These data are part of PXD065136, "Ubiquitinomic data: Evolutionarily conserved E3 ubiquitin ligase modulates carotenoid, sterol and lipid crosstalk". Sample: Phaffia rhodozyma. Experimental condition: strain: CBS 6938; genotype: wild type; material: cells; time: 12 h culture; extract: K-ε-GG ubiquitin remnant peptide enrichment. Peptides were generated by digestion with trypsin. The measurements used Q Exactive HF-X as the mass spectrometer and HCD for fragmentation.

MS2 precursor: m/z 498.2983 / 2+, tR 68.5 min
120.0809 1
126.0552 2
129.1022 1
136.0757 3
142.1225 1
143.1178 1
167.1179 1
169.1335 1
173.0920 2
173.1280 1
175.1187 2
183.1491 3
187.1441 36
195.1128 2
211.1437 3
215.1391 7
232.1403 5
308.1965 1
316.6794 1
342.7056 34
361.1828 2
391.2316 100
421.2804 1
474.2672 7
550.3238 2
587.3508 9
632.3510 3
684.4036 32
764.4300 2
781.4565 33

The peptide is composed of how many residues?
9 residues.

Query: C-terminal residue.
Arginine [R].

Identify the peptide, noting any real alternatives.
1. TIPPLLEGR - 99%

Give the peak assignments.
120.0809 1 n/a
126.0552 2 n/a
129.1022 1 n/a
136.0757 3 n/a
142.1225 1 n/a
143.1178 1 n/a
167.1179 1 internal-PP-CO
169.1335 1 n/a
173.0920 2 n/a
173.1280 1 n/a
175.1187 2 y1
183.1491 3 internal-IP-CO
187.1441 36 a2
195.1128 2 internal-PP
211.1437 3 internal-IP
215.1391 7 b2
232.1403 5 y2
308.1965 1 internal-IPP
316.6794 1 n/a
342.7056 34 y6²⁺
361.1828 2 y3
391.2316 100 y7²⁺
421.2804 1 internal-IPPL
474.2672 7 y4
550.3238 2 internal-PPLLE
587.3508 9 y5
632.3510 3 n/a
684.4036 32 y6
764.4300 2 y7-NH3
781.4565 33 y7

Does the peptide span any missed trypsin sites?
Zero.

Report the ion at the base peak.
The identity of the m/z 391.2316 peak is y7²⁺: the last 7 residues (PPLLEGR), charge 2+.

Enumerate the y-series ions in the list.
y1, y2, y3, y4, y5, y6 and y7.